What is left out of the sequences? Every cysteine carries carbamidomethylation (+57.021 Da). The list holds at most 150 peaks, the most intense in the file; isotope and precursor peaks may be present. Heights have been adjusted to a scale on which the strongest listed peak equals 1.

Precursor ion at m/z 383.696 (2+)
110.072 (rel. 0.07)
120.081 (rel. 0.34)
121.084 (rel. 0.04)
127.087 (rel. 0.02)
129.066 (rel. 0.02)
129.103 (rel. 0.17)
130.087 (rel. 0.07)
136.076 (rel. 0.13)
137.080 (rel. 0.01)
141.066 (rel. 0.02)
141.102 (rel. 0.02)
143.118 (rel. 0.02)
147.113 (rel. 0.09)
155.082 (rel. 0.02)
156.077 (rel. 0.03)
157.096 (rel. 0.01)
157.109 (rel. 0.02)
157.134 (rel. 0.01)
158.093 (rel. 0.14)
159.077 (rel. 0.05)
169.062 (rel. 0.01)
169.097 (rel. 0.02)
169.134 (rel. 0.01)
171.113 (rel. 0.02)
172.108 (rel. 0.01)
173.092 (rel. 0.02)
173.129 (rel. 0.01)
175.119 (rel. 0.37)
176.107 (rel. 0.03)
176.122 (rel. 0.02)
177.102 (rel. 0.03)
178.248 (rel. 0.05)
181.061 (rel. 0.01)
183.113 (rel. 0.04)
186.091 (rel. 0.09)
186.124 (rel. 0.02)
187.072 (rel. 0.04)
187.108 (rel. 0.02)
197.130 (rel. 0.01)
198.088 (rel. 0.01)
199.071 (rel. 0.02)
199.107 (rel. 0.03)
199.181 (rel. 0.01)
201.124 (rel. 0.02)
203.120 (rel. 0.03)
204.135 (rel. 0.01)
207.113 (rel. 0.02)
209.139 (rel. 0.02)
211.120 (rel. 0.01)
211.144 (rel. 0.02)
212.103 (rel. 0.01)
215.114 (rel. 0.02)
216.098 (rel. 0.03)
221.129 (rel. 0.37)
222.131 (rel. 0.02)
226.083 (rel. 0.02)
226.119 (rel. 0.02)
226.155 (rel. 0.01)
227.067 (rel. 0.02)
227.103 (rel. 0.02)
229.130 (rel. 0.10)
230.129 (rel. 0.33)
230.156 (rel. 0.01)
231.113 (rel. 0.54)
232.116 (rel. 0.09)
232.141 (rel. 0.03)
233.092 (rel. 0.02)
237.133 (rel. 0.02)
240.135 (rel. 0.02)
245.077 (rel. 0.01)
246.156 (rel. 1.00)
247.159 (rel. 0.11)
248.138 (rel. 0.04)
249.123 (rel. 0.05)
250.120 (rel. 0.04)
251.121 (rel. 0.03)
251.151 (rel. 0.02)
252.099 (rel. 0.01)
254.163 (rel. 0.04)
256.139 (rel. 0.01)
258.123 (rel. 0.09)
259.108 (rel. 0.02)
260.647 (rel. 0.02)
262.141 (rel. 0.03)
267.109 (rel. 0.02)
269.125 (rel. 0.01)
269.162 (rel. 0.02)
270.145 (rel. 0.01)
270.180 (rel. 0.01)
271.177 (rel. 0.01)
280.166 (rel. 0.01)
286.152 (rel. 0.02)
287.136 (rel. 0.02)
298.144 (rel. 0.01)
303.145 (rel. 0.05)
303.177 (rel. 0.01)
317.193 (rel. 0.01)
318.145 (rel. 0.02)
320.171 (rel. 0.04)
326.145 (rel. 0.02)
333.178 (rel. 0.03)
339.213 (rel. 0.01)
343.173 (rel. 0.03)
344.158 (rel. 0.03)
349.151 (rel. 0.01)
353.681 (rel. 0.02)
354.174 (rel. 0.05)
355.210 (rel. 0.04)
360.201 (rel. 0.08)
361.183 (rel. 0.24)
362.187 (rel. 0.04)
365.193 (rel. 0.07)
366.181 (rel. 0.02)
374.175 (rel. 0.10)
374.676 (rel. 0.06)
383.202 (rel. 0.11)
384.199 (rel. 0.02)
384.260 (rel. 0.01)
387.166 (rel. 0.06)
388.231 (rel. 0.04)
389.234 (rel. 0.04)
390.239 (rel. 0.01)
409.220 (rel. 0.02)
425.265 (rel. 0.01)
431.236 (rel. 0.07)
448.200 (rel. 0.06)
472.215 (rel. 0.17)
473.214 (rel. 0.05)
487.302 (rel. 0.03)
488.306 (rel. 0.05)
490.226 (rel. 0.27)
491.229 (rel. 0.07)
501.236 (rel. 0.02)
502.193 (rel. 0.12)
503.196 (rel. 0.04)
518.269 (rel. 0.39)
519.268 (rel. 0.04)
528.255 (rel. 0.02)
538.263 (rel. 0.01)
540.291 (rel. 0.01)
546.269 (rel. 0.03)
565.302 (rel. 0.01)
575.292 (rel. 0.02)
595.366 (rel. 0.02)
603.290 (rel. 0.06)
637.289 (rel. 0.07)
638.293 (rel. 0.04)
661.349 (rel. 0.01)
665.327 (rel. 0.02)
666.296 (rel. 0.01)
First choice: TFSAGAGR (99%)
Chemical formula: C32H51N11O11; Theoretical neutral mass: 765.3770 Da; Explained intensity: 32%; Backbone bonds with an ion: 7 of 7; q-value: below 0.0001; Observed mass: 765.377 Da; Residues the ladder does not order: none
Peak annotations: Imm-F 120.081; Imm-F M+1 121.084; y1-H2O 157.109; y1-NH3 158.093; y1 175.119; y1 M+1 176.122; int. SAG-H2O 198.088; y2-NH3 215.114; int. SAG 216.098; a2 221.129; a2 M+1 222.131; b2-H2O 231.113; b2-H2O M+1 232.116; y2 232.141; b2 249.123; y3-NH3 286.152; int. SAGA 287.136; y3 303.177; b3-H2O 318.145; y7^2 333.178; y4-NH3 343.173; y4 360.201; y5 431.236; y6-NH3 501.236; y6 518.269; y6 M+1 519.268; y7 665.327

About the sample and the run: Sample from Moorella thermoacetica ATCC 39073. The peptides come from proteins digested with trypsin. Fragmentation was carried out by HCD, with Orbitrap Fusion Lumos as the instrument.